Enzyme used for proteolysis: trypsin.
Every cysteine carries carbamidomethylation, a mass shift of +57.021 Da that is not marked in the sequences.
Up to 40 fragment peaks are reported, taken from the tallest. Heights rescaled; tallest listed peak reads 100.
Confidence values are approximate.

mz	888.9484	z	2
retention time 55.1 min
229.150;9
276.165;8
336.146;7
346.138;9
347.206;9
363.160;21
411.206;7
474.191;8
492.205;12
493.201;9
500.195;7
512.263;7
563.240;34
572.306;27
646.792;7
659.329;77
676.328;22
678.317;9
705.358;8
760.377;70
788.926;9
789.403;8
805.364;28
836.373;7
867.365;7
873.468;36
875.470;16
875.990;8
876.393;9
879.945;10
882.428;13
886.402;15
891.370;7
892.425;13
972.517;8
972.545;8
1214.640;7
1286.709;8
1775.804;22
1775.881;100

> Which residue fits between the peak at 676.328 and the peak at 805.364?
Difference 129.036, in line with glutamate (E) (residue mass 129.043).

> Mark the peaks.
572.306,y5
659.329,y6
760.377,y7
873.468,y8
972.545,y9
1214.640,y11
788.926,y14^2
492.205,b4
563.240,b5
676.328,b6
805.364,b7
346.138,b3-H2O
474.191,b4-H2O
879.945,p-H2O^2

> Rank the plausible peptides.
EAYQALEVLTSPEAQK [0.99]

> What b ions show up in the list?
b4, b5, b6 and b7.